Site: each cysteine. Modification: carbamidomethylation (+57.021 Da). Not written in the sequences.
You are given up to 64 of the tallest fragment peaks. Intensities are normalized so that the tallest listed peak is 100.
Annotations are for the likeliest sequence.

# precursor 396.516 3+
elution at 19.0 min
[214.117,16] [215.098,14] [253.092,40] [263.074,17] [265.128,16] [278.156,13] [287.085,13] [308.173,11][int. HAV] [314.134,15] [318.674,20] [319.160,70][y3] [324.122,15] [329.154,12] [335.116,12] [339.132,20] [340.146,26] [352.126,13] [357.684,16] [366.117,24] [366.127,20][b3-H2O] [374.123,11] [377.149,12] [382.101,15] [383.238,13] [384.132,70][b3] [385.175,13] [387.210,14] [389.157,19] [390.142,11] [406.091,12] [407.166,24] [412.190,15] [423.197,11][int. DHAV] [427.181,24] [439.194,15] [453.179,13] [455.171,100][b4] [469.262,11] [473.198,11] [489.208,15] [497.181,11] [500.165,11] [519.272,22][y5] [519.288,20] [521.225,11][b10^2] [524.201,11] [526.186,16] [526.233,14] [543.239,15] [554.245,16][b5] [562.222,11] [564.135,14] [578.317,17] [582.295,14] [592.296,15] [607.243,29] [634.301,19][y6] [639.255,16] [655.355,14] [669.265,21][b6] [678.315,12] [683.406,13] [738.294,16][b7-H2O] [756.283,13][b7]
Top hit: MDHAVDSLDGK (prob. 99%)
Modifications: none | Chemical formula: C48H78N14O19S | Explained intensity: 33% | From protein: Isoleucine--tRNA ligase (ileS, Q9AAA5) | Protein's organism: Caulobacter vibrioides | Observed mass: 1186.526 Da

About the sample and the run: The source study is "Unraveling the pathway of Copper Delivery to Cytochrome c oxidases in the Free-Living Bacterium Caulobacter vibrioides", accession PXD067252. Origin (species): Caulobacter vibrioides NA1000. Sample details: strain: NA1000; material: whole cells. The protease here was trypsin. Run on timsTOF Pro.